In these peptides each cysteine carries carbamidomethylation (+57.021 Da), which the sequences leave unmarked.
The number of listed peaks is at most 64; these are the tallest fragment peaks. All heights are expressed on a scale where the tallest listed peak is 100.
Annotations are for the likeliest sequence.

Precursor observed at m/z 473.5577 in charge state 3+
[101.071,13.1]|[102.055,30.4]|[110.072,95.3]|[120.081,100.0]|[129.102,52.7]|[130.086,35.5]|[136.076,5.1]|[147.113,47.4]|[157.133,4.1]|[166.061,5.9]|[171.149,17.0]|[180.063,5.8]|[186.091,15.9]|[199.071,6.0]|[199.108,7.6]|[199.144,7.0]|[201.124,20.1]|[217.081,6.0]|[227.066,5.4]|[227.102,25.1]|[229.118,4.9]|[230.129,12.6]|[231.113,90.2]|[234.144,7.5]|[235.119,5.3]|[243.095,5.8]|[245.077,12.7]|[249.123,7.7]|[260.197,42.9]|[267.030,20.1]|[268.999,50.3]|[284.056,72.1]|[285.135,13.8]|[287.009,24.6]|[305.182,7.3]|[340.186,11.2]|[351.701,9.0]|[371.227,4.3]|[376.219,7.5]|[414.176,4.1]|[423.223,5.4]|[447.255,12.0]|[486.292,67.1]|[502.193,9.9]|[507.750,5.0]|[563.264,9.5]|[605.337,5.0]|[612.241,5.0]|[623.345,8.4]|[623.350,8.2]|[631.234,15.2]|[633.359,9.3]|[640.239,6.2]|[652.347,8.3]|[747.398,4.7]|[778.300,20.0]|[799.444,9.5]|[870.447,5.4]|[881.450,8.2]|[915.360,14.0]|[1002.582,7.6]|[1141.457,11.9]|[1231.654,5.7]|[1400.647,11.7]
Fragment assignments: 120.081 (imm. F), 110.072 (imm. H), 486.292 (y4), 129.102 (y1-18), 147.113 (y1), 260.197 (y2), 130.086 (y1-17), 102.055 (imm. E), 227.102 (internal-PE), 778.300 (b6-18), 631.234 (b5-18), 915.360 (b7-18), 285.135 (internal-FH), 101.071 (a1), 245.077 (internal-ED), 1141.457 (b9-18), 340.186 (internal-PEL), 502.193 (b4-18), 563.264 (y9-18^2), 881.450 (y7-18), 623.350 (y5), 199.108 (internal-PE-28), 217.081 (internal-ED-28), 227.066 (internal-ED-18), 235.119 (internal-HP), 605.337 (y5-18), 507.750 (y8^2), 371.227 (y3-18), 414.176 (internal-EFH)
Proposed peptides: {"QFEDEFHPELK": "99%"}
Molecular formula: C65H91N15O21; Monoisotopic mass: 1417.6514 Da; Cleavages seen: 5 of 10; Protein: Peptidyl-prolyl cis-trans isomerase-like 1 isoform X1 (ppil1, A0AC58JRN1); Residues: 81-91; Species: Danio rerio; Neutral mass: 1417.651 Da

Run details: The sample was obtained from Danio rerio. Conditions of this sample: material: larval heads. The peptides come from proteins digested with trypsin. The peptides were measured on Q Exactive. Peaks come from MaxQuant's processed lists, in which most multiply charged fragments are given as 1+.